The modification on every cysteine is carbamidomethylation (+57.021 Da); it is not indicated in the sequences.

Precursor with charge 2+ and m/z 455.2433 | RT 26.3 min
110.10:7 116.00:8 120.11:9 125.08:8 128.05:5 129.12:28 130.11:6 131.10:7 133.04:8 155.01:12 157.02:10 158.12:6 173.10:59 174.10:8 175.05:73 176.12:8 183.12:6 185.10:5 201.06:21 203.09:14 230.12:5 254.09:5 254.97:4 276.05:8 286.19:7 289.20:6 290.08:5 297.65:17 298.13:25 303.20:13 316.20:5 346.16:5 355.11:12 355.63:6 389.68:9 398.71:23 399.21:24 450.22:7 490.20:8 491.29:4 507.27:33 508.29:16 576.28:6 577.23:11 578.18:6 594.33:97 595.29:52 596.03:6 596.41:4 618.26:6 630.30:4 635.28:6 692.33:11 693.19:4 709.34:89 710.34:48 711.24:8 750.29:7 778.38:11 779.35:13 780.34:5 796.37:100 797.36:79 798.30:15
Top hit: LSDSGFKR
Estimated probability: 0.99
Chemical formula: C39H64N12O13
Mass error: +0.5 ppm
Share of listed intensity explained: 65%
Source protein: Complement C5 (C5, P06684)
Location: 1398-1405
Observed mass: 908.472 Da
Order taken from the database: none
Peak annotations: 120.11 [F immonium] | 157.02 [y1-H2O] | 173.10 [a2] | 175.05 [y1] | 183.12 [b2-H2O] | 201.06 [b2] | 254.09 [y4++] | 286.19 [y2-NH3] | 297.65 [y5++] | 298.13 [b3-H2O] | 303.20 [y2] | 316.20 [b3] | 355.11 [y6++] | 389.68 [y7-H2O++] | 398.71 [y7++] | 450.22 [y3] | 490.20 [y4-NH3] | 507.27 [y4] | 576.28 [y5-H2O] | 577.23 [y5-NH3] | 594.33 [y5] | 692.33 [y6-NH3] | 693.19 [y6-NH3 13C] | 709.34 [y6] | 710.34 [y6 13C] | 778.38 [y7-H2O] | 779.35 [y7-NH3] | 780.34 [y7-NH3 13C] | 796.37 [y7]

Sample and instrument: The sample was taken from Mus musculus. Proteins were subjected to digestion with trypsin. Fragment tolerance: 0.5 m/z.